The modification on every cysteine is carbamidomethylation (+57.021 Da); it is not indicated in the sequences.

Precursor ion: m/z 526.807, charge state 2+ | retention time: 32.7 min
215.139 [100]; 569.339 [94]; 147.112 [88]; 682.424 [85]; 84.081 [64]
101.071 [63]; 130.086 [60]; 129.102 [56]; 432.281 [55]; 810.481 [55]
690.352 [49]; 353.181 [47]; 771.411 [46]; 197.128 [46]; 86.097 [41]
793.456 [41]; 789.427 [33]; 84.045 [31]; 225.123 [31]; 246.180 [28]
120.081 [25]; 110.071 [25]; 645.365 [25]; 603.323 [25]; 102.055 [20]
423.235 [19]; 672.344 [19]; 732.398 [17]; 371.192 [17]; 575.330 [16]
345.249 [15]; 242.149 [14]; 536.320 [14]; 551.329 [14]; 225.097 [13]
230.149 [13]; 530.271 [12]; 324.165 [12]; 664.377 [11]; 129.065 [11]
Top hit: ELQLHSVVK (firm, 99%)
Modifications: none
Molecular formula: C47H81N13O14
Calculated monoisotopic mass: 1051.6026 Da
Matched intensity: 82%
Backbone bonds with an ion: 7 of 8
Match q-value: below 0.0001
Protein match: Cysteine protease inhibitor (Cys, Q7YW72)
Protein positions: 82-90
Species: Schistosoma mansoni
Precursor neutral mass: 1051.599 Da
Order taken from the database: E1-L2
Labelled peaks:
* 147.112 = y_1
* 246.180 = y_2
* 345.249 = y_3
* 432.281 = y_4
* 569.339 = y_5
* 682.424 = y_6
* 810.481 = y_7
* 371.192 = b_3
* 129.102 = y_1-H2O
* 130.086 = y_1-NH3
* 551.329 = y_5-H2O
* 793.456 = y_7-NH3
* 225.123 = b_2-H2O
* 353.181 = b_3-H2O
* 603.323 = b_5-H2O
* 690.352 = b_6-H2O
* 789.427 = b_7-H2O
* 102.055 = a_1
* 215.139 = a_2
* 225.097 = int(HS)
* 242.149 = int(LQ)
* 324.165 = int(HSV)
* 423.235 = int(HSVV)
* 84.045 = immonium E-H2O
* 84.081 = immonium K-NH3
* 86.097 = immonium L/I
* 101.071 = immonium Q
* 110.071 = immonium H

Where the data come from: In terms of species, the sample is from Schistosoma mansoni. Sample details: material: esophageal fragment of adult worm; time: adult, 45 days after mouse infection. Enzymatic digestion was performed using trypsin. MS used: Q Exactive HF.